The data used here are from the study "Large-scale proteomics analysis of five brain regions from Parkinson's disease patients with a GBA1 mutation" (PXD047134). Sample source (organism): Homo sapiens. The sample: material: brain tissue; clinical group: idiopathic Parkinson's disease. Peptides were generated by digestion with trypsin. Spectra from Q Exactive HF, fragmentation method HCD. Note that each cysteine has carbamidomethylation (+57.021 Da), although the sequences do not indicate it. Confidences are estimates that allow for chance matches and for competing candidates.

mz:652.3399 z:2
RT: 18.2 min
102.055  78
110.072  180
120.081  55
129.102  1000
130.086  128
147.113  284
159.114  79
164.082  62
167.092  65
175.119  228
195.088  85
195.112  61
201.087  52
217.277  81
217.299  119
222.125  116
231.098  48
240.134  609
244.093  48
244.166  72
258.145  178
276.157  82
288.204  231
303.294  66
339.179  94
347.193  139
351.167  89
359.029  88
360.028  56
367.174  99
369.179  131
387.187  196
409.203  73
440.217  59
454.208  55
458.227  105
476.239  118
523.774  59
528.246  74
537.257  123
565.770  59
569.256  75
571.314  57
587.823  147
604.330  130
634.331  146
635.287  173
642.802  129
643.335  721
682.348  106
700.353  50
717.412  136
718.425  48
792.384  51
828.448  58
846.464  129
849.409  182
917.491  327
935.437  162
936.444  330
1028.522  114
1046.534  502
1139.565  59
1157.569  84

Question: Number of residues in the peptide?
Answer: It has 11 residues.

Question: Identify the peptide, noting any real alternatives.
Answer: EKEAELKEAEK (confident)

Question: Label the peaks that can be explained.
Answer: a1+ 102.055, y1-H2O+ 129.102, y1-NH3+ 130.086, y1+ 147.113, internal-EA 201.087, b2-H2O+ 240.134, b2+ 258.145, y2+ 276.157, y3+ 347.193, b3-H2O+ 369.179, b3+ 387.187, b4-H2O+ 440.217, b4+ 458.227, y4+ 476.239, y9++ 523.774, b5-H2O+ 569.256, y10++ 587.823, y5+ 604.330, precursor-H2O++ 643.335, b6-H2O+ 682.348, b6+ 700.353, y6+ 717.412, b7+ 828.448, y7+ 846.464, y8+ 917.491, b9+ 1028.522, y9+ 1046.534, b10-H2O+ 1139.565, b10+ 1157.569